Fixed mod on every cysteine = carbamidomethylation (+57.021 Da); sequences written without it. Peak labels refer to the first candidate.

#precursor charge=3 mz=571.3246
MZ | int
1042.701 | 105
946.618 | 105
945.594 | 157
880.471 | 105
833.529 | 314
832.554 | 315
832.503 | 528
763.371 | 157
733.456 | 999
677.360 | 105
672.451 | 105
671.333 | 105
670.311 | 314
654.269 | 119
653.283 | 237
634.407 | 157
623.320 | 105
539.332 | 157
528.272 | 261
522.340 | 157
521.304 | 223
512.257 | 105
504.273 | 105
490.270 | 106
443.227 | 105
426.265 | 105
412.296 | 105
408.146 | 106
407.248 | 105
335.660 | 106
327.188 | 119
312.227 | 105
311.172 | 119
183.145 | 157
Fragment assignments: 521.304 -> y_4; 733.456 -> y_6 +VL; 945.594 -> y_8 +LV; 670.311 -> b_6; 504.273 -> y_4-NH3; 653.283 -> b_6-NH3; 312.227 -> internal-LVV
Matches:
  AQENLNPLVVLNLFK [fairly confident]
Modifications: none; Molecular formula: C79H130N20O22; Matched intensity: 34%; Cleavages seen: 4 of 14; Protein: DNA-directed RNA polymerase III subunit RPC1 (POLR3A, O14802); Protein's organism: Homo sapiens; Neutral mass: 1710.952 Da; Residues whose order the peaks leave open: A1-N6, L8-V9, V10-L11, N12-K15

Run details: Derived from Homo sapiens. The sample: strain: induced pluripotent stem cell line 606A1, passage 46; material: cell lysate. Digested with trypsin. Spectrometer: TripleTOF 5600.